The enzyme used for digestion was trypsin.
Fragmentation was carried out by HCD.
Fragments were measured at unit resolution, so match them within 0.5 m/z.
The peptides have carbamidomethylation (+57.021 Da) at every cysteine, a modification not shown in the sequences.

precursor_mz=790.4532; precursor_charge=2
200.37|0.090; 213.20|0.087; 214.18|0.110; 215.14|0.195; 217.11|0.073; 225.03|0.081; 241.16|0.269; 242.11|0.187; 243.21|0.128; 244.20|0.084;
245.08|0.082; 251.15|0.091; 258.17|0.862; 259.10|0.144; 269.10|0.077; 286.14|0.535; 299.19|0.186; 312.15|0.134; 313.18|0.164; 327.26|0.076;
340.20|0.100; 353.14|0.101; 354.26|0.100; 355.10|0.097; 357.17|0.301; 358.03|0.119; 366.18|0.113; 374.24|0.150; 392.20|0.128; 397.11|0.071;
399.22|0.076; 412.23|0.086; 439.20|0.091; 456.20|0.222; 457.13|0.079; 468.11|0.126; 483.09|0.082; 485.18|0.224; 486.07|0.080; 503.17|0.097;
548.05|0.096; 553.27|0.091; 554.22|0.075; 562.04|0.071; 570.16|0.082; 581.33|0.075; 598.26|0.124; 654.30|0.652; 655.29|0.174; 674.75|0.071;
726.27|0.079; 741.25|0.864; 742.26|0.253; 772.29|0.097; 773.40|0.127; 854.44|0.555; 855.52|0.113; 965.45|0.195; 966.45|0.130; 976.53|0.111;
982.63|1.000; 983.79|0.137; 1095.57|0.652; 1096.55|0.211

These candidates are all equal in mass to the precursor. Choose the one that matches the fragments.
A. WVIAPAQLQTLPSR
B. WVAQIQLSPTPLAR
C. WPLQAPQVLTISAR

B.

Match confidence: confident, 99%
Labelled peaks: {"258.17": "a2", "269.10": "b2-17", "286.14": "b2", "357.17": "b3", "439.20": "y4-17", "456.20": "y4", "468.11": "b4-17", "485.18": "b4", "486.07": "b4 M+1", "581.33": "b5-17", "598.26": "b5", "654.30": "y6", "655.29": "y6 M+1", "726.27": "b6", "741.25": "y7", "742.26": "y7 M+1", "854.44": "y8", "855.52": "y8 M+1", "965.45": "y9-17", "966.45": "y9-17 M+1", "982.63": "y9", "983.79": "y9 M+1", "1095.57": "y10", "1096.55": "y10 M+1"}